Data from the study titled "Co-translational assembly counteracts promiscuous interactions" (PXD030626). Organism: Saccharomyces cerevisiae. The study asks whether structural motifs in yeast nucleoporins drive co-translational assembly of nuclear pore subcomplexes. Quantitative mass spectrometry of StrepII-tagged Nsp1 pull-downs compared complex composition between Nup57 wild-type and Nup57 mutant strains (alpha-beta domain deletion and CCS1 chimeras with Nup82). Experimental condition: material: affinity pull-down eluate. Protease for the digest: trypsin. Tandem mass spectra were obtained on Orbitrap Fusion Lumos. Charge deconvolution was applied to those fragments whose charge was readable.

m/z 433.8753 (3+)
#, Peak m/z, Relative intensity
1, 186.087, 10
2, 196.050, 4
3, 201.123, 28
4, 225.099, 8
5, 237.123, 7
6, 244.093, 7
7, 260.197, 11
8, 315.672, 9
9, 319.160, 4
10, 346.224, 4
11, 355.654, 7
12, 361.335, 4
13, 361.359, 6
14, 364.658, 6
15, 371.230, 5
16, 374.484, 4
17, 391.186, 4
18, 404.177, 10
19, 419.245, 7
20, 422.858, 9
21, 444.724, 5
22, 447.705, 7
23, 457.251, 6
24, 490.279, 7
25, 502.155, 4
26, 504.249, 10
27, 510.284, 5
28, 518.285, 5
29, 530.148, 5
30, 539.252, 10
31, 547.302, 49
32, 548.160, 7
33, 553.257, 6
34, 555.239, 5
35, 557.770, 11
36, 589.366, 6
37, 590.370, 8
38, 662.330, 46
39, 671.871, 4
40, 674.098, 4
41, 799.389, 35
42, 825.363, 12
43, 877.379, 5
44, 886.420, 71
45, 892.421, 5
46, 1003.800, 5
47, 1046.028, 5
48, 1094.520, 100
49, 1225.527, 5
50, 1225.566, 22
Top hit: GQDISHDQMIR (99%)
PTMs: none; Formula: C52H86N18O19S; Mass error: +0.3 ppm; Share of listed intensity explained: 47%; Cleavages seen: 6 of 10; From protein: Exocyst complex component SEC3 (SEC3, P33332); Location: 822-832; Protein's organism: Saccharomyces cerevisiae; Precursor neutral mass: 1298.604 Da; Order not fixed by the main ion series: G1-Q2, D3-I4, M9-R11
Peak identities: 886.420 (y7) | 547.302 (y4) | 662.330 (y5) | 799.389 (y6) | 201.123 (internal-IS) | 1225.566 (y10-NH3) | 557.770 (y9++) | 186.087 (b2) | 225.099 (internal-SH) | 419.245 (y3) | 244.093 (internal-QD)